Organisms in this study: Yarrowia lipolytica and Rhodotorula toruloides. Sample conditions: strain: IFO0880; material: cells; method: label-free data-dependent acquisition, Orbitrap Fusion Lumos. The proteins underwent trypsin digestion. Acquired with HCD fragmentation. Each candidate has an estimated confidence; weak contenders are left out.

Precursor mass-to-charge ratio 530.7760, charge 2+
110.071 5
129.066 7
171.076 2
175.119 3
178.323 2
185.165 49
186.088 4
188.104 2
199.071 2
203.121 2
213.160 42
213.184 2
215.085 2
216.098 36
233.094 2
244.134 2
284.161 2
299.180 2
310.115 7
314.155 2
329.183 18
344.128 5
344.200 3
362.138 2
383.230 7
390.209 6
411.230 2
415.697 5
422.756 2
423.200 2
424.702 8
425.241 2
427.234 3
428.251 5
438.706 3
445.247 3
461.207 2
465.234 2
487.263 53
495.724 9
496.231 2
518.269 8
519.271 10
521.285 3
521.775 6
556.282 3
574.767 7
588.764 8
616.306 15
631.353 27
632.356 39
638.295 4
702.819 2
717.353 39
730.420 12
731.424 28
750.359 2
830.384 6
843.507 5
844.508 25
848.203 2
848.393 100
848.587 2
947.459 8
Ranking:
1) IVMTEPGTGR, probability 99%
Modified residues: none
Chemical formula: C44H77N13O15S
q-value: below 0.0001
Neutral mass: 1059.537 Da
Peptide ends: one end was not made by the enzyme
Residues the ladder does not order: G7-G9
Ions assigned: 175.119: y1 | 390.209: y4 | 487.263: y5 | 244.134: y5++ | 616.306: y6 | 717.353: y7 | 848.393: y8 | 424.702: y8++ | 947.459: y9 | 213.160: b2 | 344.200: b3 | 445.247: b4 | 830.384: y8-H2O | 415.697: y8-H2O++ | 465.234: y9-H2O++ | 427.234: b4-H2O | 556.282: b5-H2O | 185.165: a2 | 521.775: prec-H2O++ | 215.085: int(MT-H2O) | 216.098: int(GTG) | 233.094: int(MT) | 344.128: int(MTE-H2O) | 362.138: int(MTE) | 461.207: int(VMTE)